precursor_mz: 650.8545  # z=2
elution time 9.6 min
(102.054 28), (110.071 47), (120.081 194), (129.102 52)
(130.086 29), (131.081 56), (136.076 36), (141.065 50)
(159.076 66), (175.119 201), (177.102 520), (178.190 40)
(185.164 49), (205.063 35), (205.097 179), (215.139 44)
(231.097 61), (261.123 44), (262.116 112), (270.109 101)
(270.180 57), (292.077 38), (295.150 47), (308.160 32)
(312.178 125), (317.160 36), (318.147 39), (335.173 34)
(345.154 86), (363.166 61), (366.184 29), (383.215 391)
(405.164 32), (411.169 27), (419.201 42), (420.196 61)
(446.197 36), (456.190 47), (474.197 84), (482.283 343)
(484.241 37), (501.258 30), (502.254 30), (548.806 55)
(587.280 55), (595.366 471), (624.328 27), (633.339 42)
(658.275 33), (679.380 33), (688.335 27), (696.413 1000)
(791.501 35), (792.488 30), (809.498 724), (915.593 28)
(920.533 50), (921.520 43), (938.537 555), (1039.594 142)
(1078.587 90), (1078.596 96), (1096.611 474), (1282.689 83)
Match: GFGTELTLVAHR
Confidence in the match: almost certain
Alternatives: -
Mods: none
Theoretical neutral mass: 1299.6935 Da
Error: +0.7 ppm
Bonds covered: 10 of 11
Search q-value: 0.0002
Precursor neutral mass: 1299.694 Da
Marked peaks: imm E 102.054 | imm H 110.071 | imm F 120.081 | internal-GT-CO 131.081 | internal-GT-H2O 141.065 | internal-GT 159.076 | y1 175.119 | a2 177.102 | b2 205.097 | internal-LT 215.139 | internal-TE 231.097 | b3 262.116 | y2-NH3 295.150 | y2 312.178 | a4 335.173 | b4-H2O 345.154 | b4 363.166 | y3-NH3 366.184 | y3 383.215 | b5-H2O 474.197 | y4 482.283 | y10^2 548.806 | b6-H2O 587.280 | y5 595.366 | b7-H2O 688.335 | y6 696.413 | y7 809.498 | y8-H2O 920.533 | y8-NH3 921.520 | y8 938.537 | y9 1039.594 | y10-H2O 1078.596 | y10 1096.611

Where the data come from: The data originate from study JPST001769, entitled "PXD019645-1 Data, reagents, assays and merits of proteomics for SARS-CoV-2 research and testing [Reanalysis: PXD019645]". Proteins were proteolysed with trypsin. These spectra were measured on Orbitrap Fusion Lumos.